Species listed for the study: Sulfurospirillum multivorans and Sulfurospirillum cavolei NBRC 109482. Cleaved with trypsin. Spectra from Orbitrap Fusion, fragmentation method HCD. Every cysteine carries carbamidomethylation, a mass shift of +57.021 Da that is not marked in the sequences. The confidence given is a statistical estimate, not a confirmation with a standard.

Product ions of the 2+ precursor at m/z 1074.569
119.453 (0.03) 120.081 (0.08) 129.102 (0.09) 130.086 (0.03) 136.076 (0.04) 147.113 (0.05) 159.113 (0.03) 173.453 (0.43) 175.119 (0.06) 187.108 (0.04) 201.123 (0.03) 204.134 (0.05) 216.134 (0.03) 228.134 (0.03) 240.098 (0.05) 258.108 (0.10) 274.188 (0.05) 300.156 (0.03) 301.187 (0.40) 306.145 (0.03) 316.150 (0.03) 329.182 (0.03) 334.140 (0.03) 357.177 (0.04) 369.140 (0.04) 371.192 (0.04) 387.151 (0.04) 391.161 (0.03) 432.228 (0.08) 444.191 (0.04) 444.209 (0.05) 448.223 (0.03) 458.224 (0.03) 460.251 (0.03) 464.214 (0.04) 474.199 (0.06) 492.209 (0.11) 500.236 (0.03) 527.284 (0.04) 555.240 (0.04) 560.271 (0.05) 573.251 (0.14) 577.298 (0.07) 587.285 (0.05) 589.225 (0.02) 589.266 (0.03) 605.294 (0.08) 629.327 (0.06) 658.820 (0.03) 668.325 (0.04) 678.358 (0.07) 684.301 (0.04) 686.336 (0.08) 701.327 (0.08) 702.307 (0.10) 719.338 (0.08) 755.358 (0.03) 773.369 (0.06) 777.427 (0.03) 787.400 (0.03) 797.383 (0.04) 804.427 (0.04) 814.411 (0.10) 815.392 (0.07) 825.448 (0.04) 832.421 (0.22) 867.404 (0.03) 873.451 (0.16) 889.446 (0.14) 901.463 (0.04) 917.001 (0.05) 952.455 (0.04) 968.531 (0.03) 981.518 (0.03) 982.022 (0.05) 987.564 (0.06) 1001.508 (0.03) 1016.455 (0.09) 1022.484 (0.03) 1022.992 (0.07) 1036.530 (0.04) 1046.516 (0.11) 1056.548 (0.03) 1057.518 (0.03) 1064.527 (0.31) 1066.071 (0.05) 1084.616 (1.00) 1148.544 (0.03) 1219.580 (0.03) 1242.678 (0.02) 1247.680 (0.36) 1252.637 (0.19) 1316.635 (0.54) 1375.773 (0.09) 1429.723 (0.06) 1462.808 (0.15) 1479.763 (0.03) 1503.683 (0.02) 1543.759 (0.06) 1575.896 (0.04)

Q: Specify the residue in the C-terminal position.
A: R, arginine.

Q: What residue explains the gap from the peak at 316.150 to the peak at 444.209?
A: It works out to 128.059, which fits glutamine (Q) (residue mass 128.059).

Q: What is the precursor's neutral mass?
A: The neutral mass is 2147.123 Da, from (m/z − 1.00728) × 2.

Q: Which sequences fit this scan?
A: SVEQELSKYPPLVFAGEVR (very high)

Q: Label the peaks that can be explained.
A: y1 +R (175.12) | y2 +V (274.19) | y4 +GE (460.25) | y6 +FA (678.36) | y7 +V (777.43) | y9 +PL (987.56) | y10 +P (1084.62) | y11 +Y (1247.68) | y12 +K (1375.77) | y13 +S (1462.81) | y14 +L (1575.90) | y16++ +QE (917.00) | y17++ +E (981.52) | b2 +SV (187.11) | b3 +E (316.15) | b4 +Q (444.21) | b5 +E (573.25) | b6 +L (686.34) | b7 +S (773.37) | b8 +K (901.46) | b9 +Y (1064.53) | b16++ (873.45) | b5-H2O (555.24) | b6-H2O (668.33) | b7-H2O (755.36) | b9-H2O (1046.52) | a2 (159.11) | a9 (1036.53) | int(LS) (201.12) | int(SK) (216.13) | int(EQ-H2O) (240.10) | int(EQ) (258.11) | int(VEQ) (357.18) | int(EQE-H2O) (369.14) | int(QEL) (371.19) | int(EQE) (387.15) | int(QELS) (458.22) | int(EQEL) (500.24) | imm. F (120.08) | imm. Y (136.08) | y17++ iso1 (982.02)
Probable co-eluting peptide: TGFGEINLPAM[Oxidation]QPGSSIMPGK [z=2] - y1 (147.11) | y2 (204.13) | y3 (301.19) | b3 (306.15) | y4 (432.23) | b5 (492.21) | b6 (605.29) | b7 (719.34) | b8 (832.42) | y10 (1001.51) | y11 (1148.54) | y12 (1219.58) | y13 (1316.64) | y14 (1429.72) | y15 (1543.76)